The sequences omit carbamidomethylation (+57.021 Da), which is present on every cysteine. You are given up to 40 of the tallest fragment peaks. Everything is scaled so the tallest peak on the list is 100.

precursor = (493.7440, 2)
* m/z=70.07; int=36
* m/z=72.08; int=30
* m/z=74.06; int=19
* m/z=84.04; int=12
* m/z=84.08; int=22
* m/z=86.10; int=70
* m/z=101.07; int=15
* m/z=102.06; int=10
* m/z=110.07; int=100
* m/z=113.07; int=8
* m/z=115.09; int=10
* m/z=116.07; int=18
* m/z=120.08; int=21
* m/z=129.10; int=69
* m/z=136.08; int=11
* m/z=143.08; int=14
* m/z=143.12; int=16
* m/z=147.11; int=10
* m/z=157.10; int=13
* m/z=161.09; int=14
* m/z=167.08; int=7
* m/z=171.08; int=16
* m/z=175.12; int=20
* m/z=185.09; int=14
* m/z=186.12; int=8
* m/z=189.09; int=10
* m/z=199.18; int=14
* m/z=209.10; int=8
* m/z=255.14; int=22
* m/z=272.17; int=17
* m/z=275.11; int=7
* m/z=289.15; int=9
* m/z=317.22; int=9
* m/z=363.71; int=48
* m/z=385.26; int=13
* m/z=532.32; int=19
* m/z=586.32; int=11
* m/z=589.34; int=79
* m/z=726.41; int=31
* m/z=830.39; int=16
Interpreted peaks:
ion	m/z
y1 +K	147.11
y3 +GL	317.22
y6 +GPN(deam)	586.32
y8 +DE	830.39
b2 +GV	157.10
a2	129.10
imm. P	70.07
imm. V	72.08
imm. E-H2O	84.04
imm. K-NH3	84.08
imm. L/I	86.10
imm. E	102.06
Proposed peptides:
1. GVDEGPN(deam)GLK - low, 50%

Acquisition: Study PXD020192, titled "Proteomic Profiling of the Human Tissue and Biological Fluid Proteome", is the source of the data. Biological source: Homo sapiens. Conditions of this sample: material: medulla oblongata; clinical group: normal. Proteins were proteolysed with trypsin. Instrument: Q Exactive HF (fragmentation by HCD).